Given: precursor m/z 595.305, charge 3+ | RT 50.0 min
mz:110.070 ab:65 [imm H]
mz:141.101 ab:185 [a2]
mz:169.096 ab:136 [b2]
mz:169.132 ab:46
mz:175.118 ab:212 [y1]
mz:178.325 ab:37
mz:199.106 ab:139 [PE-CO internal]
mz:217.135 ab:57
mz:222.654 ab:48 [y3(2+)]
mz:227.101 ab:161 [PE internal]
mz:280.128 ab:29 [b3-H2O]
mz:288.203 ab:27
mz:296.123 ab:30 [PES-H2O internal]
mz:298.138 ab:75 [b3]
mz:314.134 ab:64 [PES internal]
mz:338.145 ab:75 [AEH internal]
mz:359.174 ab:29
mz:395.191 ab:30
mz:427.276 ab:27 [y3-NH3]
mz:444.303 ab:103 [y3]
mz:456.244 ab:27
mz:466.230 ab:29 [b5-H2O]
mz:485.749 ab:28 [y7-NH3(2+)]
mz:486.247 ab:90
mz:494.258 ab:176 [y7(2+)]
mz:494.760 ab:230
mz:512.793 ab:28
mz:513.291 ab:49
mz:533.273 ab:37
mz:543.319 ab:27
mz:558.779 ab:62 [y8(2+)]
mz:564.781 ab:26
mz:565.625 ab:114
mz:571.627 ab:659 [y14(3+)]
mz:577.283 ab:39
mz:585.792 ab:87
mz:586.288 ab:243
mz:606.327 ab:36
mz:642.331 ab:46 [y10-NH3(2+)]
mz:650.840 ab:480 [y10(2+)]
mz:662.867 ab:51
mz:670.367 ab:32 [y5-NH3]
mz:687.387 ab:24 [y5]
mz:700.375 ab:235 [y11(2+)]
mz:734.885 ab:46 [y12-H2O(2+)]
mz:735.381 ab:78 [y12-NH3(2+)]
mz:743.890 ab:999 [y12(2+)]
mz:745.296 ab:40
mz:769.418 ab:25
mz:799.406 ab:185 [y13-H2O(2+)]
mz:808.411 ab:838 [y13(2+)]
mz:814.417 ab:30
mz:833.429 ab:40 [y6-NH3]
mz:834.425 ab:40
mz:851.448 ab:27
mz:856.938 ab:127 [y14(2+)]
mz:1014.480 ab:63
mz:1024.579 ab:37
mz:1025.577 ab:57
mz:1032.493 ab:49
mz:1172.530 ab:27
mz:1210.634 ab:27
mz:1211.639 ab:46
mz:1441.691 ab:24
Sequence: APESVLAEHYQDLRR
Estimated confidence: 99%
Other candidates: none close
Calculated mass: 1782.9013 Da
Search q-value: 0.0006
Source protein: Nucleoside diphosphate kinase, mitochondrial (NME4, O00746)
Peptide ends: one end was not made by the enzyme
Residues the ladder does not order: L6-A7, H9-Y10, Q11-D12, L13-R14

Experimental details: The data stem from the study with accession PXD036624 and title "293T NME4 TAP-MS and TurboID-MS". Taxon: Homo sapiens. Stable HEK293T cells expressing SFB-tagged or TurboID-fused NME4; membrane and soluble fractions pooled; affinity purification (TAP or streptavidin); SDS-PAGE gel bands in-gel trypsin digested; nano reverse-phase C18 LC-MS/MS on an Orbitrap. Experimental condition: strain: HEK293T; material: cells; treatment: bait: NME4. The digest was prepared with trypsin. For these measurements the instrument was Q Exactive HF and fragmentation was done by HCD.